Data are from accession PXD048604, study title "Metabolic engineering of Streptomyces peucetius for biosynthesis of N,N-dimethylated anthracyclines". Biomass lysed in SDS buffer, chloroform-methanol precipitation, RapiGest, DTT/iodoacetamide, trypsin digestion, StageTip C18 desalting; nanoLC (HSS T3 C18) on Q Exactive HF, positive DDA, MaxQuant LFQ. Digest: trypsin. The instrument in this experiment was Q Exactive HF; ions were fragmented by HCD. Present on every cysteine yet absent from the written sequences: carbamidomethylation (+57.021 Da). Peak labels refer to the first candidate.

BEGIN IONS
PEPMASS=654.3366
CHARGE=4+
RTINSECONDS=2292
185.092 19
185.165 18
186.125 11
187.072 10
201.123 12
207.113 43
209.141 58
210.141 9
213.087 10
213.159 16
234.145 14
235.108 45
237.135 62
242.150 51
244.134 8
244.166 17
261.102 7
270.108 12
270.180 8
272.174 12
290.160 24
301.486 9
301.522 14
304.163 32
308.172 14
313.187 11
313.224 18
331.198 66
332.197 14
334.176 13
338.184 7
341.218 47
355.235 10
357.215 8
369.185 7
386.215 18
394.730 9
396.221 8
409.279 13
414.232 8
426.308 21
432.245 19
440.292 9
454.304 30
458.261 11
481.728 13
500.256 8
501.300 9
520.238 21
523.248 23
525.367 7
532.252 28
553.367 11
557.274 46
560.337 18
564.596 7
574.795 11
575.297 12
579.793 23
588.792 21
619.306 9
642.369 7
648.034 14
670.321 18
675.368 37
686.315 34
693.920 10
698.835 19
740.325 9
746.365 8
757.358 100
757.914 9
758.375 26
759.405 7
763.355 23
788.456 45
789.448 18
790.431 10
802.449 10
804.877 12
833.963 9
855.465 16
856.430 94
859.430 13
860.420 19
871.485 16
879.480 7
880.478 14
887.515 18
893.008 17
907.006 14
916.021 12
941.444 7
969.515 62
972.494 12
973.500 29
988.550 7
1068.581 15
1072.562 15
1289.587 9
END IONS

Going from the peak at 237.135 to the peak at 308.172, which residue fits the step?
The step is 71.037; alanine (A) has residue mass 71.037 and matches it.

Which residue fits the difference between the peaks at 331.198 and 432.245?
Taking the difference yields 101.047, in agreement with threonine (T), residue mass 101.048.

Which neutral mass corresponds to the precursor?
From (m/z − 1.00728) × 4 we get 2613.317 Da.

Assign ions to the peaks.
[(331.198, "y3"), (237.135, "b2"), (209.141, "a2"), (788.456, "y7"), (675.368, "y6"), (532.252, "b10++"), (290.160, "b3-H2O"), (523.248, "b10-H2O++"), (579.793, "b11-H2O++"), (763.355, "b14++"), (588.792, "b11++"), (432.245, "y4"), (698.835, "b13++"), (887.515, "y8"), (560.337, "y5"), (386.215, "y7-NH3++"), (670.321, "b12++"), (308.172, "b3"), (234.145, "y2"), (334.176, "internal IYG"), (481.728, "b9++"), (972.494, "y18-H2O++"), (804.877, "b15-H2O++"), (313.187, "y3-H2O"), (458.261, "internal LDKT"), (394.730, "y7++"), (210.141, "a2 iso1"), (414.232, "y4-H2O"), (357.215, "internal LDK"), (338.184, "y6++")]

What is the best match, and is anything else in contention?
- HVAPTFHGDTIYGETTVLDKTPSK | 0.99

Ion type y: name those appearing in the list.
y2, y3, y4, y5, y6, y7 and y8.

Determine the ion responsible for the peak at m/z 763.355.
m/z 763.355, ion b14++, the first 14 residues (HVAPTFHGDTIYGE), charge 2+.

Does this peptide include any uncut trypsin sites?
1 left uncut: after K20.